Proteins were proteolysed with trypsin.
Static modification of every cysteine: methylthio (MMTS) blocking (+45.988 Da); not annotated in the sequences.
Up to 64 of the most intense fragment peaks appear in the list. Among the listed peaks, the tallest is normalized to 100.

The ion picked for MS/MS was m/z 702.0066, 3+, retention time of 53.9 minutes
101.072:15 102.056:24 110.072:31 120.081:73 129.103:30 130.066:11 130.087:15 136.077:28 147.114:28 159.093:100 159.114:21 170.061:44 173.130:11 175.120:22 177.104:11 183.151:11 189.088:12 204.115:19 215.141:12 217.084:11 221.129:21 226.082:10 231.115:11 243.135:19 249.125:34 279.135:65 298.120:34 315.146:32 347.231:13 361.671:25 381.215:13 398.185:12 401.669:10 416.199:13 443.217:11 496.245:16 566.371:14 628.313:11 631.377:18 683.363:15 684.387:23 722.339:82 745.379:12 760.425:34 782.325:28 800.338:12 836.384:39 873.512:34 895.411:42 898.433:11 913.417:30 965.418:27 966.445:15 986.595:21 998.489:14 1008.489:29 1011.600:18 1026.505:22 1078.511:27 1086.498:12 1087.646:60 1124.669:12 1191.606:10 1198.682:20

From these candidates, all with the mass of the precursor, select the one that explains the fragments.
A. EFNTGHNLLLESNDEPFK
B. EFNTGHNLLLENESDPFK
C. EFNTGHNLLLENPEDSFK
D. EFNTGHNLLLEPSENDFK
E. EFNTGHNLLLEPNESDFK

Option C.

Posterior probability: 0.99
Peak labels: 102.06 = a1, 110.07 = immonium H, 120.08 = immonium F, 129.10 = y1-H2O, 130.09 = y1-NH3, 147.11 = y1, 249.13 = a2, 361.67 = y6(2+), 381.22 = y3, 496.25 = y4, 722.34 = y6, 782.33 = b7-H2O, 800.34 = b7, 836.38 = y7, 895.41 = b8-H2O, 913.42 = b8, 965.42 = y8, 1008.49 = b9-H2O, 1026.51 = b9, 1078.51 = y9, 1191.61 = y10